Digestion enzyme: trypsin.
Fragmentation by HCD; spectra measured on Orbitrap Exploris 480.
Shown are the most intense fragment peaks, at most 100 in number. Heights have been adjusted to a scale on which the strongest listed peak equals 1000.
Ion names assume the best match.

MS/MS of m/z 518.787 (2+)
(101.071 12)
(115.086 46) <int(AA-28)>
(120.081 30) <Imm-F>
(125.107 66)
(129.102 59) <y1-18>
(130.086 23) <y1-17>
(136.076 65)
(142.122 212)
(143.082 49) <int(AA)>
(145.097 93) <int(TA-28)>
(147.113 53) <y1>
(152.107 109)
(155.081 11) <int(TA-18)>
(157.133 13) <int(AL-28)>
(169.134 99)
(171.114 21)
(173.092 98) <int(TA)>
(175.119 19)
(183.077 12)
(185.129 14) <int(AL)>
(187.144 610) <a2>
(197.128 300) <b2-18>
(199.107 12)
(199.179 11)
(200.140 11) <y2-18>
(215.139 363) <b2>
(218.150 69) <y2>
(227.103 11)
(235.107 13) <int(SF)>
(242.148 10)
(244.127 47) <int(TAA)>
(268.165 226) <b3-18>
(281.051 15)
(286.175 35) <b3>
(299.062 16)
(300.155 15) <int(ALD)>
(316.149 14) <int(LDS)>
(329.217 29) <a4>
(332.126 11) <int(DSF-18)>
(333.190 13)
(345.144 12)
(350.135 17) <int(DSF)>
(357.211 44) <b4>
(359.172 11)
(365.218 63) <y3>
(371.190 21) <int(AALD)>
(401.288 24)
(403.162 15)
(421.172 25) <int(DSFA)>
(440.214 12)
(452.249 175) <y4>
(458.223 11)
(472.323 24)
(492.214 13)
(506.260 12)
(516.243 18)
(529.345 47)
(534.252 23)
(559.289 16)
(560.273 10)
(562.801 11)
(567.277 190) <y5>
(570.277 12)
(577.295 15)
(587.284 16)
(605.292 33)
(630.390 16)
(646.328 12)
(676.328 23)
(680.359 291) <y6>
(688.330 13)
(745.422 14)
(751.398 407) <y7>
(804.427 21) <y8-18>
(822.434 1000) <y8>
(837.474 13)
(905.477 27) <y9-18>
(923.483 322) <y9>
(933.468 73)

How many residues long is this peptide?
10 amino acid residues.

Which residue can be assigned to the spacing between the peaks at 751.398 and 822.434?
The difference is 71.036, which corresponds to alanine (A), residue mass 71.037.

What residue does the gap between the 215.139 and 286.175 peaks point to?
Delta = 71.036; match: alanine (A) (residue mass 71.037).

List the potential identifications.
1) LTAALDSFAK, probability 0.99
Probably mixed in: KGFPESYDTGAILR, 3+, precursor 518.60. Ions: 175.119 -> y1; 333.190 -> b3; 401.288 -> y3; 472.323 -> y4; 529.345 -> y5; 559.289 -> b5; 630.390 -> y6; 745.422 -> y7